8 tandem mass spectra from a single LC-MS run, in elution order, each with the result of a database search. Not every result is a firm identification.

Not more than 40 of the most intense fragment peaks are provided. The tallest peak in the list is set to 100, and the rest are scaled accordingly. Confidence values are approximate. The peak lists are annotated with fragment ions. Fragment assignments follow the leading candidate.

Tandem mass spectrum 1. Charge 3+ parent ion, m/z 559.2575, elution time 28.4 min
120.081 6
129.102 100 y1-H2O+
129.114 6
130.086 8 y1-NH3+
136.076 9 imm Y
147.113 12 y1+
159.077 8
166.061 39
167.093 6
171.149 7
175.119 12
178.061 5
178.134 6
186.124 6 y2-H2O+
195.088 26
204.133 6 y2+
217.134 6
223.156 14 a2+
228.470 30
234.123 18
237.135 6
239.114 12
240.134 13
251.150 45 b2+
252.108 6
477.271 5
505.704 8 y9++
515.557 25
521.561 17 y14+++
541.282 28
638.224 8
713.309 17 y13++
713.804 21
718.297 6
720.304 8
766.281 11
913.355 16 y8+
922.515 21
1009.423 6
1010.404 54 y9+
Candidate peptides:
#1 IHTGEKPYPCNECGK (fairly confident, 90%)

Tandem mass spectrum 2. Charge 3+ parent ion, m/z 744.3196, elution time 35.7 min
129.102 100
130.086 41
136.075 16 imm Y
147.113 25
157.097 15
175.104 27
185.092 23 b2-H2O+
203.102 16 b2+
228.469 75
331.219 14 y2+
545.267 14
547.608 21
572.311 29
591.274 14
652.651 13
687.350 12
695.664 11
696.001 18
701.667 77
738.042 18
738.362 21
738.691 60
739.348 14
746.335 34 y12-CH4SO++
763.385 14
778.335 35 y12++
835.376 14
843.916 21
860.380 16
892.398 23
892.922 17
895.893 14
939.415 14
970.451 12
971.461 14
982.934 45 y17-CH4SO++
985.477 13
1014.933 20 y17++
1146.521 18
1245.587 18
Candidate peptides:
#1 TTSSANNPNLM(+15.99)YQDECDRR (tentative, 60%)

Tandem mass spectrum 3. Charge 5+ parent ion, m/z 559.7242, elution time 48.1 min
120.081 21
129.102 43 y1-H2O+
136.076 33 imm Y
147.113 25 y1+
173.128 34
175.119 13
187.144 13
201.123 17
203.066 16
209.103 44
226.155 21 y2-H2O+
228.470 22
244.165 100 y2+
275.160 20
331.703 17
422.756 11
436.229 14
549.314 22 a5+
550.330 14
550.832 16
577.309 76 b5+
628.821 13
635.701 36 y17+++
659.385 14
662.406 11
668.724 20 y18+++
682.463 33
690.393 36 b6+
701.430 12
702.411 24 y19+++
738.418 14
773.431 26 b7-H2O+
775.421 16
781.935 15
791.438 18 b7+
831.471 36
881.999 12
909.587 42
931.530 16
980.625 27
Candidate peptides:
#1 IRGSYLTVTLQRPTKELHGTSIVPK (fairly confident, 90%)

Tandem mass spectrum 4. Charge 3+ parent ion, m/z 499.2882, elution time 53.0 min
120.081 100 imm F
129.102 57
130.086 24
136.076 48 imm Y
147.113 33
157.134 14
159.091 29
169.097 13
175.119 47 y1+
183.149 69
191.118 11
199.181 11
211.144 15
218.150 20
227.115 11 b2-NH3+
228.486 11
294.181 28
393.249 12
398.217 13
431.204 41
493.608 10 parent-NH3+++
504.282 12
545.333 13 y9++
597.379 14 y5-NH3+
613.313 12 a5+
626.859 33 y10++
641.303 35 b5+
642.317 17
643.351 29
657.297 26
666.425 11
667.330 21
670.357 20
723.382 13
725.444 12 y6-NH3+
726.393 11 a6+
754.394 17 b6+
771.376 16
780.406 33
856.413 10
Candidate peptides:
#1 SRYSFIQALVRR (fairly confident, 90%)

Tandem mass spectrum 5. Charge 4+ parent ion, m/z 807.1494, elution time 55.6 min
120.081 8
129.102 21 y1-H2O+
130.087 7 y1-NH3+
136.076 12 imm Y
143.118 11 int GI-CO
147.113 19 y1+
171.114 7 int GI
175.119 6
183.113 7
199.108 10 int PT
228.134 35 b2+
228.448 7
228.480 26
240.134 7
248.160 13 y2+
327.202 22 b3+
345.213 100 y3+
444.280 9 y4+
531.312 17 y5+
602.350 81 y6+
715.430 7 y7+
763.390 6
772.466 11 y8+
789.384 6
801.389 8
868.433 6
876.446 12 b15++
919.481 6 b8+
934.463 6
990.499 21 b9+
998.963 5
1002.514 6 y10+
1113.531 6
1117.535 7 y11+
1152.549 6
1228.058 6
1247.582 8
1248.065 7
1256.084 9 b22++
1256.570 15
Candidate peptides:
#1 INVVNNHQAKQNLYDLDEDDDGIASVPTK (confident, 99%)

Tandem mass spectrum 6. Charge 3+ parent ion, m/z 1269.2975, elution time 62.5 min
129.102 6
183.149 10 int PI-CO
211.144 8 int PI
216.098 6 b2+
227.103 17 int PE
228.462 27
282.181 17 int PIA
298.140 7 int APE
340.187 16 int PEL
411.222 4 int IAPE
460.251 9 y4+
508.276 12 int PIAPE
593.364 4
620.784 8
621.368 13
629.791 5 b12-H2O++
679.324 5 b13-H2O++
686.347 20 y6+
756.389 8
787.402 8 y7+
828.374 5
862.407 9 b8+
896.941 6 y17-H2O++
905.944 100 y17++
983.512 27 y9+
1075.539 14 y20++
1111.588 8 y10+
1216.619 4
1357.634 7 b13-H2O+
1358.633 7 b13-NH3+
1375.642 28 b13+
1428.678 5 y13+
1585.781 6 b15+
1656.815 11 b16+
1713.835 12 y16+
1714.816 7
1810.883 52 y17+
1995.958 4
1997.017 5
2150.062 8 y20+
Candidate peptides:
#1 TNMSSVKNPESTVPIAPELPPSTSTEQPVTPEPTSR (fairly confident, 90%)

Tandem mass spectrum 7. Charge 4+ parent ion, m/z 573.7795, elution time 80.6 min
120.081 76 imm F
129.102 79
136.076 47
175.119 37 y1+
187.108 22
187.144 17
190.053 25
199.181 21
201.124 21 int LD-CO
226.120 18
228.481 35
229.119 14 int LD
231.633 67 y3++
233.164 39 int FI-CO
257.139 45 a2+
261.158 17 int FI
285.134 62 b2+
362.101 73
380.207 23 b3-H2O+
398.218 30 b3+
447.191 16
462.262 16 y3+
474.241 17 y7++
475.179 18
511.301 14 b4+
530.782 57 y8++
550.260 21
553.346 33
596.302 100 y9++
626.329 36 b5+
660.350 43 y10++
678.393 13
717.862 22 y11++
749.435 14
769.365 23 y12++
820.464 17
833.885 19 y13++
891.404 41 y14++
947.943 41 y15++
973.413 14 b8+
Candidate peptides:
#1 HFILDECDKMLEQLDMRR (confident, 99%)

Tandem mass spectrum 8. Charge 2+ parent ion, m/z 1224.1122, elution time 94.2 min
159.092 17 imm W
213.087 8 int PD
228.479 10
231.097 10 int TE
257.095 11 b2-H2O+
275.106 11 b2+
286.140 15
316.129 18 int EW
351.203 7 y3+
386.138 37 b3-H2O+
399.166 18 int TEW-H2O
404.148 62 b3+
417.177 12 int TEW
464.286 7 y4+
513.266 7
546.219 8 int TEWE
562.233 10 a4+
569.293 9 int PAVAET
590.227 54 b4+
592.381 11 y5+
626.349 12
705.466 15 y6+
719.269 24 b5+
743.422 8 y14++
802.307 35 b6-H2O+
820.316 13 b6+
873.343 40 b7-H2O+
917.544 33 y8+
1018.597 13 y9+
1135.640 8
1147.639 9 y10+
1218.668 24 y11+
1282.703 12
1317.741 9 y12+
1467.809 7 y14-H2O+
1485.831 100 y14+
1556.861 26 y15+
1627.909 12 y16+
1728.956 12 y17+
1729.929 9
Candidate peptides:
#1 (+42.01)-MTEWETAAPAVAETPDIKLFGK (confident, 99%)

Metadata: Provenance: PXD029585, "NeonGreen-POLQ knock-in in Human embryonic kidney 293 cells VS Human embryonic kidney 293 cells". Sample: Homo sapiens. Experimental condition: strain: HEK-293T; material: nuclear extract; extract: mNeonGreen-Trap immunoprecipitation. Digestion: trypsin. Run on Orbitrap Exploris 480, fragmented with HCD.